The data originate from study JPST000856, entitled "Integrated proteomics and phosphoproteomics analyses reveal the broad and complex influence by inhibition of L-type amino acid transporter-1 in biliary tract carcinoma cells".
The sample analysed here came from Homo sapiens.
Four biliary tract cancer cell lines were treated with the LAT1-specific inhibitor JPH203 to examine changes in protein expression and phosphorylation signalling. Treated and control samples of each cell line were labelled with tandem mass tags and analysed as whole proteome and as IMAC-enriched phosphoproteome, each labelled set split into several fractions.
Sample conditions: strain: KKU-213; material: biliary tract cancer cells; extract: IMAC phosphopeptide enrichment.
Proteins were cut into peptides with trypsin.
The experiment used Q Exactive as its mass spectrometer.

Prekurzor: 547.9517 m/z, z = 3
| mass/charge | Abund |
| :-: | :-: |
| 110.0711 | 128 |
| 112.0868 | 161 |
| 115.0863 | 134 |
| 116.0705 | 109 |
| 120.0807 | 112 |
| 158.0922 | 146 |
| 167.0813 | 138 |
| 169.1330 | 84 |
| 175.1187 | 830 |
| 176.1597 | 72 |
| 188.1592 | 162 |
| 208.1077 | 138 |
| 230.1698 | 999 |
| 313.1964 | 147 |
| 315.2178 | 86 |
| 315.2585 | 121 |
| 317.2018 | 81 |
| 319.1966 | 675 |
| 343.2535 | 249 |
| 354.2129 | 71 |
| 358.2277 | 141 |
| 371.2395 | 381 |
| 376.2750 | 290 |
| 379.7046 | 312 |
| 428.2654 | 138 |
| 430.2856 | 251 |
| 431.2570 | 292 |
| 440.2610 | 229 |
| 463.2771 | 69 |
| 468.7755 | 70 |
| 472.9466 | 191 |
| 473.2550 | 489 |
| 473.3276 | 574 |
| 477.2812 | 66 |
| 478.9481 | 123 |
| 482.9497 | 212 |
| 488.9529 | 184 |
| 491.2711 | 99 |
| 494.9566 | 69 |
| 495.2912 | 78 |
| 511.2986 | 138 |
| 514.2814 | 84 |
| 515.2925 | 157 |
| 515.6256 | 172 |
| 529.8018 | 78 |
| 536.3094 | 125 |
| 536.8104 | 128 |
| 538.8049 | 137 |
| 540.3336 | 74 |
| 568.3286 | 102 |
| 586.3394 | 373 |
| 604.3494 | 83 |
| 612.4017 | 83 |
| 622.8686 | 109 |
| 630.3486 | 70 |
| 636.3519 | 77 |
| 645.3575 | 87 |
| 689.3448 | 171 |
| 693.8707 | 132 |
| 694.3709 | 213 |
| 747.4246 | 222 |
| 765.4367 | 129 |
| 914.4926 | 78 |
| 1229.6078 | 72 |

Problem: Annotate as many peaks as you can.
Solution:
tag ion 230.1698
y2 473.3276
b2 473.2550
y1 376.2750
prec-H3PO4+++ isotope 515.6256
b4-H3PO4 689.3448
immonium R-NH3 112.0868
prec-H3PO4+++ 515.2925
b1 358.2277
y5++ 428.2654
y7-H3PO4++ isotope 536.8104
y7-H3PO4++ 536.3094
immonium F 120.0807
y3++ 315.2178
y3-NH3 612.4017

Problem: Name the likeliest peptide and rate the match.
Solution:
1. (tmt)-QDFS(ph)PERPK(tmt) (confidence 99%)

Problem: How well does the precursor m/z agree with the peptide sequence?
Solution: Calculated m/z 547.9516 implies an error of +0.2 ppm.

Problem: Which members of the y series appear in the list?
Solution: y1, y2, y3 and y5.